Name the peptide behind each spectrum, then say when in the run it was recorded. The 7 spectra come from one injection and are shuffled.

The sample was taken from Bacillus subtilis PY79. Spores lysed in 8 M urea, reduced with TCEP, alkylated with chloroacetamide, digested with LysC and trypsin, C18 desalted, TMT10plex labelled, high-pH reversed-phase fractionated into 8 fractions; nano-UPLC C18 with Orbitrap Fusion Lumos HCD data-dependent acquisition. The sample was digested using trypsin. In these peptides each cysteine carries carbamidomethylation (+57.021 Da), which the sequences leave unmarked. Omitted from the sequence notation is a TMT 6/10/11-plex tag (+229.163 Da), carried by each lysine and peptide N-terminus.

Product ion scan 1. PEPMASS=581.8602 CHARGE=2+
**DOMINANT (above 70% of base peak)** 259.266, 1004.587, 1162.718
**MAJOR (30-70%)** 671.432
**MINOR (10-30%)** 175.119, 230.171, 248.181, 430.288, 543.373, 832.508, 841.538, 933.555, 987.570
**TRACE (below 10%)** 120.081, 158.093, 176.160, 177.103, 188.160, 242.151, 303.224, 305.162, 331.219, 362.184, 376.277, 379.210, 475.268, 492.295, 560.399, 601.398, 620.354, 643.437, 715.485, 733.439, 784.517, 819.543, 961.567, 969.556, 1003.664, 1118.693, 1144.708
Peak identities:
mz,ion
175.119,y1+ +R
379.210,y3+ +GF
492.295,y4+ +I
620.354,y5+ +Q
733.439,y6+ +L
832.508,y7+ +V
331.219,b1+ +T
430.288,b2+ +V
543.373,b3+ +L
671.432,b4+ +Q
784.517,b5+ +I
841.538,b6+ +G
158.093,y1-NH3+
305.162,y2-NH3+
362.184,y3-NH3+
475.268,y4-NH3+
303.224,a1+
643.437,a4+
1162.718,prec+
120.081,imm. F
230.171,cleaved tag
Top candidate: TVLQIGFR
Posterior probability: 99%
RT (min): 63.5

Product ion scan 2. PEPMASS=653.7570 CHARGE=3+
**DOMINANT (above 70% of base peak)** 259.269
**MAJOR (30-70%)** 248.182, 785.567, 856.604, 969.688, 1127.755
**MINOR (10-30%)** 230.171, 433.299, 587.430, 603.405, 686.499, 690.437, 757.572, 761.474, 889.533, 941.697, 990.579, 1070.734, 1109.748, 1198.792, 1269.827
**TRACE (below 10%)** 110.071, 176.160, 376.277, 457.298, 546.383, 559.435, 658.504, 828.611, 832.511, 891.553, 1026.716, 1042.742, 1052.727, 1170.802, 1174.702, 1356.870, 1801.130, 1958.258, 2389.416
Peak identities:
mz,ion
376.277,y1+ +K
433.299,y2+ +G
546.383,y3+ +L
603.405,y4+ +G
690.437,y5+ +S
761.474,y6+ +A
832.511,y7+ +A
889.533,y8+ +G
990.579,y9+ +T
1174.702,y11+ +AI
587.430,b1+ +K
686.499,b2+ +V
785.567,b3+ +V
856.604,b4+ +A
969.688,b5+ +I
1070.734,b6+ +T
1127.755,b7+ +G
1198.792,b8+ +A
1269.827,b9+ +A
1356.870,b10+ +S
1052.727,b6-H2O+
1109.748,b7-H2O+
559.435,a1+
658.504,a2+
757.572,a3+
828.611,a4+
941.697,a5+
1042.742,a6+
1170.802,a8+
230.171,cleaved tag
Top candidate: KVVAITGAASGLGK
Posterior probability: 99%
RT (min): 56.9

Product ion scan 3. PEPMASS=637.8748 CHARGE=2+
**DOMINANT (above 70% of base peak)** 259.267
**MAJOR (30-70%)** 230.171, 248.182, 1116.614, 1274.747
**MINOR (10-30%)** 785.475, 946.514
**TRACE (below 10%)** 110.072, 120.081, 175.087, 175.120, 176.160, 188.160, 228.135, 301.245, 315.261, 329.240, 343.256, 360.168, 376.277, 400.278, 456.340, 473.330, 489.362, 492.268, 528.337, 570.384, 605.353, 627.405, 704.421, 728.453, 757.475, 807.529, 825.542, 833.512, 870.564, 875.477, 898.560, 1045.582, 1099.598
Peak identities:
mz,ion
175.120,y1+ +R
875.477,y8+
946.514,y9+ +A
329.240,b1+ +V
400.278,b2+ +A
528.337,b4+ +GA
627.405,b5+ +V
728.453,b6+ +T
785.475,b7+ +G
898.560,b8+ +L
360.168,y2-NH3+
301.245,a1+
757.475,a7+
870.564,a8+
1274.747,prec+
230.171,cleaved tag
Top candidate: VAGAVTGLW[+15.9949]R
Posterior probability: 90%
RT (min): 64.5

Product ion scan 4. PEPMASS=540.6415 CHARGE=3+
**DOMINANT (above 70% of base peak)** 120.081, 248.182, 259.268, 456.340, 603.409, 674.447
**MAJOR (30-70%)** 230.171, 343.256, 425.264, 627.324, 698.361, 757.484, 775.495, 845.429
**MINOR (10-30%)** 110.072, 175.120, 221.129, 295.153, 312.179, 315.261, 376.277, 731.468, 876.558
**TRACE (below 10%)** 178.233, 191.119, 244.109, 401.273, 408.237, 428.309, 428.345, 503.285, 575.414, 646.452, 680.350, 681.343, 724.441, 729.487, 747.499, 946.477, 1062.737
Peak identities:
mz,ion
175.120,y1+ +R
312.179,y2+ +H
425.264,y3+ +I
627.324,y5+ +SN[+0.9840]
698.361,y6+ +A
845.429,y7+ +F
946.477,y8+ +T
343.256,b1+ +I
456.340,b2+ +I
603.409,b3+ +F
674.447,b4+ +A
775.495,b5+ +T
295.153,y2-NH3+
408.237,y3-NH3+
680.350,y6-H2O+
757.484,b5-H2O+
315.261,a1+
428.345,a2+
575.414,a3+
646.452,a4+
747.499,a5+
110.072,imm. H
120.081,imm. F
230.171,cleaved tag
Top candidate: IIFATFASN[+0.9840]IHR
Posterior probability: 99%
RT (min): 80.8

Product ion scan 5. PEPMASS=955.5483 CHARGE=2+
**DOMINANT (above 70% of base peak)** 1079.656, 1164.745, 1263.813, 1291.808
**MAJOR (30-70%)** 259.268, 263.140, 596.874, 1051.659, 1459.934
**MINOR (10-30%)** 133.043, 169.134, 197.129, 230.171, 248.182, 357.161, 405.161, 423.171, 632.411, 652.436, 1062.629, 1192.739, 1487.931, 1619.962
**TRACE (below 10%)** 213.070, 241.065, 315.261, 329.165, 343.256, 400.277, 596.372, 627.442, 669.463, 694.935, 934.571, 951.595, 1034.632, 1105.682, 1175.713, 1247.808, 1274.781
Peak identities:
mz,ion
263.140,y2+ +PF
423.171,y3+ +C
343.256,b1+ +I
400.277,b2+ +G
669.463,b4+ +IR
951.595,b7+ +PGQ
1079.656,b8+ +Q
1192.739,b9+ +I
596.874,b9++
1291.808,b10+ +V
694.935,b11++ +P
1487.931,b12+ +V
405.161,y3-H2O+
652.436,b4-NH3+
934.571,b7-NH3+
1062.629,b8-NH3+
1175.713,b9-NH3+
1274.781,b10-NH3+
315.261,a1+
1051.659,a8+
1164.745,a9+
1263.813,a10+
1459.934,a12+
169.134,internal VP-CO
197.129,internal VP
357.161,internal PVC
133.043,imm. C(cam)
230.171,cleaved tag
Top candidate: IGIRPGQQIVPVCPF
Posterior probability: 99%
RT (min): 83.6

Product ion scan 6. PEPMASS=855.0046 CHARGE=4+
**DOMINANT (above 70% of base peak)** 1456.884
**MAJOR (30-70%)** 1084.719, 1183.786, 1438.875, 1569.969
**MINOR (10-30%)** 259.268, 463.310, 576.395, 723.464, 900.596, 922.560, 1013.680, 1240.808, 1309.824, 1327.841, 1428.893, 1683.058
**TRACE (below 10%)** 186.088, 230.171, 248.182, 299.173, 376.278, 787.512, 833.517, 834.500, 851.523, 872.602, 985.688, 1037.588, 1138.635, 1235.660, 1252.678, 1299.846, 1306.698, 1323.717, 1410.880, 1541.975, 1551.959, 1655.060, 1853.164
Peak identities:
mz,ion
376.278,y1+ +K
463.310,y2+ +S
576.395,y3+ +I
723.464,y4+ +F
851.523,y5+ +Q
922.560,y6+ +A
1037.588,y7+ +N[+0.9840]
1138.635,y8+ +T
1252.678,y9+ +N
1323.717,y10+ +A
787.512,b3+ +KAE
900.596,b4+ +I
1013.680,b5+ +I
1084.719,b6+ +A
1183.786,b7+ +V
1240.808,b8+ +G
1327.841,b9+ +S
1456.884,b10+ +E
1569.969,b11+ +L
1683.058,b12+ +L
1853.164,b14+ +LG
833.517,y5-H2O+
834.500,y5-NH3+
1235.660,y9-NH3+
1306.698,y10-NH3+
1309.824,b9-H2O+
1438.875,b10-H2O+
1551.959,b11-H2O+
872.602,a4+
985.688,a5+
1299.846,a9+
1428.893,a10+
1541.975,a11+
1655.060,a12+
186.088,internal GQ
299.173,internal LGQ
230.171,cleaved tag
Top candidate: KAEIIAVGSELLLGQIANTN[+0.9840]AQFISK
Posterior probability: 99%
RT (min): 112.4

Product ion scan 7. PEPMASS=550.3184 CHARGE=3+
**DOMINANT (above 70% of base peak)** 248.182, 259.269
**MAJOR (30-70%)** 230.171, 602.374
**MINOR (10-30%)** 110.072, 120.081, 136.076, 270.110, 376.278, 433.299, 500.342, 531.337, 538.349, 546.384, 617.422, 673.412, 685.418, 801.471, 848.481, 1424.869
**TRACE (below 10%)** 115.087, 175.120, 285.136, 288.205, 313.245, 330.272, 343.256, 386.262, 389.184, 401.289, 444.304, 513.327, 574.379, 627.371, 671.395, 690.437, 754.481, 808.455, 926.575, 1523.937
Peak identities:
mz,ion
175.120,y1+ +R
288.205,y2+ +L
401.289,y3+ +I
538.349,y4+ +H
685.418,y5+ +F
848.481,y6+ +Y
343.256,b1+ +L
444.304,b2+ +T
531.337,b3+ +S
602.374,b4+ +A
673.412,b5+ +A
801.471,b6+ +Q
513.327,b3-H2O+
574.379,a4+
110.072,imm. H
120.081,imm. F
136.076,imm. Y
230.171,cleaved tag
Top candidate: LTSAAQYFHILR
Posterior probability: 99%
RT (min): 76.6